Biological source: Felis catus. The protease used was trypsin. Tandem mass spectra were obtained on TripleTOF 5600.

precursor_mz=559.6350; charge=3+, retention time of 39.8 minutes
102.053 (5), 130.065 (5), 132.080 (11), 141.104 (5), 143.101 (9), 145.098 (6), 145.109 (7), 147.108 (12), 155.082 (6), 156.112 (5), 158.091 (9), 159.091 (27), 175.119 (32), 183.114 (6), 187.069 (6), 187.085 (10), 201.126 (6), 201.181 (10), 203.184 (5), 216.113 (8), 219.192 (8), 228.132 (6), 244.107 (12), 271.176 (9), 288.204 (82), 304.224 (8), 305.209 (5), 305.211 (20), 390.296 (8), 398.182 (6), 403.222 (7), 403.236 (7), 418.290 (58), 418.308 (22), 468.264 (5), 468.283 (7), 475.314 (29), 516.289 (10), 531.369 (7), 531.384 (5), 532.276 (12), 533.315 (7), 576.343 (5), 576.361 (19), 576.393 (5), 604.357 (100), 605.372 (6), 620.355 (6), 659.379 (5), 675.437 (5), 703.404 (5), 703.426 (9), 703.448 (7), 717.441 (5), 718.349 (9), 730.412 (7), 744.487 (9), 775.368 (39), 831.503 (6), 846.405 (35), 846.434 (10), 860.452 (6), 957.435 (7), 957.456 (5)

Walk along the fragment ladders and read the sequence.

The precursor at m/z 559.6350, charge 3+, has a neutral mass of 1675.883 Da.

y ions: C-terminus first, starting mass water plus a proton (19.018):
y1 175.119: +156.101 = R
y2 288.204: +113.085 = L/I
y3 403.236: +115.032 = D
y4 532.276: +129.040 = E
y5 718.349: +186.073 = W
y6 775.368: +57.019 = G
y7 846.405: +71.037 = A
Subtract the last y ion from the whole peptide (MH+): 830.49 = a stretch of undetermined residues

Start at 1.007 (a proton) and follow the b series from the N-terminus:
b1 418.290: +417.283 = L/I with the terminal +304.21
b2 475.314: +57.024 = G
b3 604.357: +129.043 = E
b4 703.426: +99.069 = V

Between the cleavages of b 703.426 and y 846.405, by the precursor mass: 128.07 = Q

Assigned peptide (itraq8)-LGEVQAGWEDLR, theoretical mass 1675.884 Da. The steps do not tell L from I, so the letters chosen there are not shown by the ladders.

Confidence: confident, 99%
Fragment matches: imm. E (102.053); y1-NH3 (158.091); imm. W (159.091); y1 (175.119); internal-GE (187.069); internal-GW-CO (216.113); internal-VQ (228.132); internal-GW (244.107); y2-NH3 (271.176); y2 (288.204); whole tag (305.211); a1 (390.296); y3 (403.236); b1 (418.290); b2 (475.314); y4 (532.276); a3 (576.361); b3 (604.357); b4 (703.426); y5 (718.349); y6 (775.368); y7 (846.405); y8-NH3 (957.435)